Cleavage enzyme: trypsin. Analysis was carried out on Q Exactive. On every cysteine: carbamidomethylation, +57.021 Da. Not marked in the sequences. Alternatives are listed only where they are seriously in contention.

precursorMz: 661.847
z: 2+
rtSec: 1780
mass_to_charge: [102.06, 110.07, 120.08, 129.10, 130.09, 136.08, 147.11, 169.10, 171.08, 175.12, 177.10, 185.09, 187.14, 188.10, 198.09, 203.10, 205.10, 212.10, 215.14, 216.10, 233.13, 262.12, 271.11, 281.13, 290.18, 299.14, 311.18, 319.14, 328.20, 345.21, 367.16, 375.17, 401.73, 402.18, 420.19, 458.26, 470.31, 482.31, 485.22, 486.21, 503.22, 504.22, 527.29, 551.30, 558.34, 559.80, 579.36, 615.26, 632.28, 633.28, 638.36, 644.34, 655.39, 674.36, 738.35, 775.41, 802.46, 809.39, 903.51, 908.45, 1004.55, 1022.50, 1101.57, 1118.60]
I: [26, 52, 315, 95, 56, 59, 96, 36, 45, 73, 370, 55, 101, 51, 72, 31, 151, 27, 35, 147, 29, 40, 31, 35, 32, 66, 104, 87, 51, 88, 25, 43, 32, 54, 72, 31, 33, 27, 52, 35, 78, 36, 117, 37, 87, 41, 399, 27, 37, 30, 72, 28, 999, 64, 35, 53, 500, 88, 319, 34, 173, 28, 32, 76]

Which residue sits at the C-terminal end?
K = lysine.

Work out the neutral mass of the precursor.
Neutral mass: 1321.679 Da; formula: (m/z − 1.00728) × 2.

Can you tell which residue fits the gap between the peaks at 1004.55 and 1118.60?
The gap comes to 114.05. The residue that fits is asparagine (N), residue mass 114.04.

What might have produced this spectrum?
GFNTTFPGRPTK [99%]

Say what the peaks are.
{"y6": 655.39, "y7": 802.46, "a2": 177.10, "y8": 903.51, "imm. F": 120.08, "y9": 1004.55, "b2": 205.10, "internal NT": 216.10, "internal PGR": 311.18, "y1": 147.11, "y1-18": 129.10, "y3": 345.21, "b3": 319.14, "y5": 558.34, "b5-18": 503.22, "y10": 1118.60, "y6-17": 638.36, "b4": 420.19, "internal NT-18": 198.09, "y1-17": 130.09, "internal TT-18": 185.09, "b4-18": 402.18, "y6(2+)": 328.20, "internal NT-28": 188.10, "y10(2+)": 559.80, "internal FN": 262.12, "y10-17(2+)": 551.30, "y10-17": 1101.57, "y7(2+)": 401.73, "internal FPGR": 458.26, "internal TT": 203.10}

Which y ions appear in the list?
y1, y3, y5, y6, y7, y8, y9 and y10.